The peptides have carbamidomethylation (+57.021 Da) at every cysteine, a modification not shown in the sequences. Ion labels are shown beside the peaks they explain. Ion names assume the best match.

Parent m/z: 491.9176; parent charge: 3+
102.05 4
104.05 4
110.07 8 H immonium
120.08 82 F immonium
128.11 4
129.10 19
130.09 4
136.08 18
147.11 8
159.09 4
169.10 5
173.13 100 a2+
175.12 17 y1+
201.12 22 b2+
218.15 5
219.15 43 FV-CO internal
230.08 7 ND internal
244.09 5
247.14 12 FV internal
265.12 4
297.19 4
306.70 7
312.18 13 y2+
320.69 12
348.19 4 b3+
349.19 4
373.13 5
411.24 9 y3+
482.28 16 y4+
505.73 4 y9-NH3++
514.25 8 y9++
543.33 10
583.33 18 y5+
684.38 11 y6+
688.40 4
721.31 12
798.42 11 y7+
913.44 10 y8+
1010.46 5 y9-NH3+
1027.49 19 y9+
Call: SLFVNDNTTAVHR
Probability: 99%
Close rivals: none found
Monoisotopic mass: 1472.7372 Da | Error: -4.2 ppm | Share of listed intensity explained: 75% | Bond coverage: 11 of 12 | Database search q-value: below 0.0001 | Species: Sparus aurata

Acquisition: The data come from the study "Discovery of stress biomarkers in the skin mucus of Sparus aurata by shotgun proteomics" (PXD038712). The sample was taken from Sparus aurata. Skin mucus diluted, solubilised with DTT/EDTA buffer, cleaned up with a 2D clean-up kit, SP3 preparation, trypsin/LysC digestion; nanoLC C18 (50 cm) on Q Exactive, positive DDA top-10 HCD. Recorded for this sample: material: skin mucus; treatment: hypoxia. Digest: trypsin. What were the spectra measured on? Q Exactive.